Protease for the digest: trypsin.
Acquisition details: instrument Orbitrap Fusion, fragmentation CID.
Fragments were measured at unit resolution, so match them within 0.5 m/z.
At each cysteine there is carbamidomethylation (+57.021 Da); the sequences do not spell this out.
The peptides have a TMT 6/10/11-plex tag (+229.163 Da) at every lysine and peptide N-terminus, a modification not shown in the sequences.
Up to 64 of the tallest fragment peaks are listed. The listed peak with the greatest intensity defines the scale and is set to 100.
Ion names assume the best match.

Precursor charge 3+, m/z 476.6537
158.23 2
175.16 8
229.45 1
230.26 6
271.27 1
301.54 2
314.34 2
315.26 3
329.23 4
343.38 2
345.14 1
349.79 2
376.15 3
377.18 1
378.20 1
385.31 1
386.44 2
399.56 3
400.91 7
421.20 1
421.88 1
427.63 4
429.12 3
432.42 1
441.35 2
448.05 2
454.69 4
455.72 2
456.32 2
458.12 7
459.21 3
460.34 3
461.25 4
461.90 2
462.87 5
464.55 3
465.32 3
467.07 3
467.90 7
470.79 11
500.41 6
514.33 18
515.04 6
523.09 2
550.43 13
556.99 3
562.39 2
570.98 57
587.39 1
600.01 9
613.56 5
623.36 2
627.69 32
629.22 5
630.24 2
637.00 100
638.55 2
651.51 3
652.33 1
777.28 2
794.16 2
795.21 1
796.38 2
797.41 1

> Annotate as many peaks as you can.
- 175.16: y1
- 550.43: y8++
- 329.23: b1
- 570.98: b7++
- 627.69: b8++
- 514.33: y4 or b6++
- 470.79: p-H2O+++

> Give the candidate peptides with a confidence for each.
VNKGGILIR
Confidence: 0.99

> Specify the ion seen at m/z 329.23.
The peak at m/z 329.23 belongs to b1, i.e. the first residue (V), charge 1+.

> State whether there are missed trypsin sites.
The chain stayed uncut after K3, which makes 1.

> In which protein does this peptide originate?
Galactocerebrosidase (GALC, P54803), residues 582 to 590.

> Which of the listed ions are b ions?
b1, b7 and b8.